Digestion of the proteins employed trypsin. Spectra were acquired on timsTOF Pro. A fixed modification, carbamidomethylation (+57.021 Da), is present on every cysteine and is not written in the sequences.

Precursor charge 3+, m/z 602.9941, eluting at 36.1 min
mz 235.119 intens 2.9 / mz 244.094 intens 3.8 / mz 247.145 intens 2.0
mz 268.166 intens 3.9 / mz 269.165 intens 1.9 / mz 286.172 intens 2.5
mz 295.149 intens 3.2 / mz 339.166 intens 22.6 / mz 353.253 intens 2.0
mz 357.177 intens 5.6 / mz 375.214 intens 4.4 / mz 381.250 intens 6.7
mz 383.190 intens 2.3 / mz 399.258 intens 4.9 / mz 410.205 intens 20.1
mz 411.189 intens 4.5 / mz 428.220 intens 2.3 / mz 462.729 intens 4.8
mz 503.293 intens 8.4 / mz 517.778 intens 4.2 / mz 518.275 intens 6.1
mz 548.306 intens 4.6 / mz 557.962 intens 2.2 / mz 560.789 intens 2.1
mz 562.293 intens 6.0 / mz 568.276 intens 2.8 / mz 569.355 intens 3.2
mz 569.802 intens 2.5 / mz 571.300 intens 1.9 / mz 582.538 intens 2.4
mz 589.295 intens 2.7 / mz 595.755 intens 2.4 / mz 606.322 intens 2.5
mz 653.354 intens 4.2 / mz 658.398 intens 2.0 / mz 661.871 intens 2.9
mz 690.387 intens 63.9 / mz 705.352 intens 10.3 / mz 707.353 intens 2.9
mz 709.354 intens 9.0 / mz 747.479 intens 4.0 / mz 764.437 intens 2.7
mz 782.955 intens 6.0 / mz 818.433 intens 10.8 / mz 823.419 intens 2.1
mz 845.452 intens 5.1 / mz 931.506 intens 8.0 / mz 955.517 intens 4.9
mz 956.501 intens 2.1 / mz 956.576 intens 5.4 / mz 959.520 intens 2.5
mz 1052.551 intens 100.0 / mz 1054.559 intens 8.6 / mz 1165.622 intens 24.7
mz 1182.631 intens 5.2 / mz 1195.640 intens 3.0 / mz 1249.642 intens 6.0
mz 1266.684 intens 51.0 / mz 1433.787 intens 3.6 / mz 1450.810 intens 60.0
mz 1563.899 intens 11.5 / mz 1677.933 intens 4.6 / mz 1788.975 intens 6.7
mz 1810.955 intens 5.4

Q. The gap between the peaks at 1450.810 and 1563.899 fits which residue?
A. The gap amounts to 113.089; the matching residue is leucine or isoleucine (L/I) at residue mass 113.084.

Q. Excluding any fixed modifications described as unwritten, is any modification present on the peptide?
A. No reportable modification.

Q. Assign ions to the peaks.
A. 503.29 = y4 | 705.35 = y6 | 818.43 = y7 | 1052.55 = y9 | 1165.62 = y10 | 1266.68 = y11 | 690.39 = y12++ | 1450.81 = y13 | 1563.90 = y14 | 1677.93 = y15 | 244.09 = b2 | 357.18 = b3 | 428.22 = b4 | 517.78 = y9-H2O++ | 1249.64 = y11-NH3 | 1433.79 = y13-NH3 | 339.17 = b3-H2O | 410.21 = b4-H2O | 411.19 = b4-NH3 | 235.12 = int PH | 399.26 = int LALT

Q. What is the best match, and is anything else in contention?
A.
#1 ENLALTLPHLSDAERK (prob. 0.99)

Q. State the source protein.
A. KDO2-lipid IV(A) lauroyltransferase (SAMN05444388_11431, A0A1M5UKN0), residues 48 to 63.

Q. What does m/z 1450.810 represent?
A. The ion observed at m/z 1450.810 is y13. It represents the last 13 residues (ALTLPHLSDAERK), charge 1+.